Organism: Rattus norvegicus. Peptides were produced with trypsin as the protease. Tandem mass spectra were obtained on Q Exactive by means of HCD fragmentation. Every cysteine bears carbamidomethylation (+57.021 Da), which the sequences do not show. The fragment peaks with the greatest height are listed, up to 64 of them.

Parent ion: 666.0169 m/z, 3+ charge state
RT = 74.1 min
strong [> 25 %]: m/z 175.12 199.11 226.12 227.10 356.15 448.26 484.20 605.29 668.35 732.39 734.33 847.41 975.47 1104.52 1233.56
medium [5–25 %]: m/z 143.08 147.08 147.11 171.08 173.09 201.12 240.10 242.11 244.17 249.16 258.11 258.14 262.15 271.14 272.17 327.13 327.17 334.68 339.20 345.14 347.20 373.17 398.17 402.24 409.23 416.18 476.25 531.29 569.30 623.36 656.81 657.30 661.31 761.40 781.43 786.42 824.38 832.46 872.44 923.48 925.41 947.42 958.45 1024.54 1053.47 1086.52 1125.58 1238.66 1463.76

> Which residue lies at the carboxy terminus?
Arginine, R.

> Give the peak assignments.
m/z 175.12: y1 +R
m/z 272.17: y2 +P
m/z 409.23: y3 +H
m/z 623.36: y5 +TI
m/z 786.42: y6 +Y
m/z 923.48: y7 +H
m/z 1024.54: y8 +T
m/z 1125.58: y9 +T
m/z 1238.66: y10 +I
m/z 1463.76: y12 +PQ
m/z 732.39: y12 2+
m/z 258.11: b3-H2O
m/z 345.14: b4-H2O
m/z 416.18: b5-H2O
m/z 147.08: a2

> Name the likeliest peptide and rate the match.
SSTSAVPQITTHYTIHPR
How sure: 99%

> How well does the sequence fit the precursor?
m/z calculated: 666.0131. Resulting error: +5.7 ppm.

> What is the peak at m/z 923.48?
m/z 923.48 is identified as y7, representing the last 7 residues (HYTIHPR), charge 1+.